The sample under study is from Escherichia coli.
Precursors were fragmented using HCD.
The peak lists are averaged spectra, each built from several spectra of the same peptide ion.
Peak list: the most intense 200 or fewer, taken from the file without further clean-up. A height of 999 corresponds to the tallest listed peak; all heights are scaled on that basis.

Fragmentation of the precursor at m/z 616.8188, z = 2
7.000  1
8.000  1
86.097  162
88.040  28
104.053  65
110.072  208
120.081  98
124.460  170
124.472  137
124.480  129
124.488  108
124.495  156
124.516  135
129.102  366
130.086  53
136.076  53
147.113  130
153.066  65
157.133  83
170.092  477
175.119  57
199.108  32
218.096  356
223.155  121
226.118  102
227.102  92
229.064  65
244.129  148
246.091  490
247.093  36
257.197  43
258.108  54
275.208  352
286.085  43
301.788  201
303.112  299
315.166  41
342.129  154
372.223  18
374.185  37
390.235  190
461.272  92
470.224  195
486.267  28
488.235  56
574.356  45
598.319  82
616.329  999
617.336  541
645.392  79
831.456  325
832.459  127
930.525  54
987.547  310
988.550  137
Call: NMGVGEAIADKK - almost certain, 99%
Chemical formula: C51H89N15O18S | Backbone bonds with an ion: 9 of 11 | Source protein: Large ribosomal subunit protein uL5 (rplE, P62399) | Location: 37-48 | Order not fixed by the main ion series: N1-M2, G5-E6
Labelled peaks: b2 246.09, y1-H2O 129.10, a2 218.10, y2 275.21, y8 831.46, y10 987.55, b3 303.11, y3 390.24, imm L/I 86.10, internal DK 244.13, y10 iso1 988.55, y1 147.11, y8 iso1 832.46, y4 461.27, y6 645.39, imm M 104.05, b2-NH3 229.06, y9 930.53, internal GEA 258.11, y1-NH3 130.09, y5 574.36, y2-H2O 257.20, b3-NH3 286.09, internal ADK 315.17, b2 iso1 247.09, imm D 88.04, y3-H2O 372.22